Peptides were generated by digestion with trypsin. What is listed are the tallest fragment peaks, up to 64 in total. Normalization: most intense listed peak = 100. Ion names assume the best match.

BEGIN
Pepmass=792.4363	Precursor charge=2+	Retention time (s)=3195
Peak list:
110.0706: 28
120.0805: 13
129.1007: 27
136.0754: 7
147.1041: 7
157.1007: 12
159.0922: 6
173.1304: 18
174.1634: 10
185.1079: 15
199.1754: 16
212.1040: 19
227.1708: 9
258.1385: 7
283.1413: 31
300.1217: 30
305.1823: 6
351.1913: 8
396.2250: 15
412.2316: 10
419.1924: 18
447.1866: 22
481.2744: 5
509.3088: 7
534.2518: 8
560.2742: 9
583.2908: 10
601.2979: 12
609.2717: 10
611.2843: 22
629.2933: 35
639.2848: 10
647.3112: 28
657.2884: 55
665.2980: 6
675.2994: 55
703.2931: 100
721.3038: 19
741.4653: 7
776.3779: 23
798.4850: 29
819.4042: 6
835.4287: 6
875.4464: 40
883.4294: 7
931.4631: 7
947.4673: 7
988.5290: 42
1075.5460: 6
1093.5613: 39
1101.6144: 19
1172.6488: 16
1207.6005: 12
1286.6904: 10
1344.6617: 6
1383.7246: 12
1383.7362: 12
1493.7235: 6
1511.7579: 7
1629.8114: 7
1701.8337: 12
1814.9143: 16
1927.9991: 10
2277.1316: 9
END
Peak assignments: 129.1007: y1-18, 173.1304: a2, 305.1823: y3, 534.2518: y5, 776.3779: y7, 875.4464: y8, 988.5290: y9, 1101.6144: y10, 1172.6488: y11, 1286.6904: y12, 1383.7362: y13
Rank 1: SIPNALLVELNDGTK
Estimated confidence: very strong
Molecular formula: C69H118N18O24
Calculated monoisotopic mass: 1582.8566 Da
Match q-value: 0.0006
Stretches of unproven order: S1-I2, E9-L10, N11-D12, G13-K15